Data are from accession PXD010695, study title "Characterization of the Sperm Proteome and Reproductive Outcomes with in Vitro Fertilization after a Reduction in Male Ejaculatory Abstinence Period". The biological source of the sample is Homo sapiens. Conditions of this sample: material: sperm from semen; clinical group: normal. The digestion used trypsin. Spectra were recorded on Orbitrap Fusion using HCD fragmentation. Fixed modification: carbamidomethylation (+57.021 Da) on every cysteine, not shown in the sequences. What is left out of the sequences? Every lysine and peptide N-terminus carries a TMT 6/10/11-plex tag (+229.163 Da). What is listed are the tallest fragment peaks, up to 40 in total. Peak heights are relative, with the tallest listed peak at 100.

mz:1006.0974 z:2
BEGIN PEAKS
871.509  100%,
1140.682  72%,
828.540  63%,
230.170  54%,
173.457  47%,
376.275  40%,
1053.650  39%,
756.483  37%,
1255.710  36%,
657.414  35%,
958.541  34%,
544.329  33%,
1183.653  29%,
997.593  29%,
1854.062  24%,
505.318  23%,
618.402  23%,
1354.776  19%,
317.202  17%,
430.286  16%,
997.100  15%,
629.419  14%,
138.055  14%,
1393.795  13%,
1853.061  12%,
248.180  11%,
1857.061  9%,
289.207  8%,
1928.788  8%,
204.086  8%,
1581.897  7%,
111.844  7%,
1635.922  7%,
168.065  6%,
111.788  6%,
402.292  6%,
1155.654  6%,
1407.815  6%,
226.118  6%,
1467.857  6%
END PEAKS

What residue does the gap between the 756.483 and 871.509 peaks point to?
Spacing 115.026 -> aspartate (D), residue mass 115.027.

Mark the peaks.
int. PQ 226.118
whole tag 230.170
a1 289.207
b1 317.202
y1 376.275
a2 402.292
b2 430.286
y2 505.318
b3 544.329
y3 618.402
a4 629.419
b4 657.414
b5 756.483
y5 828.540
b6 871.509
b7 958.541
y7 1053.650
y8 1140.682
a9 1155.654
b9 1183.653
y9 1255.710
y10 1354.776
b11 1393.795
y11 1467.857
y12 1581.897
b13 1635.922

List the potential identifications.
- SLNLVDSPQPLLEK | 99%

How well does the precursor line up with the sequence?
The deviation from the calculated m/z of 1006.0956 is +1.8 ppm.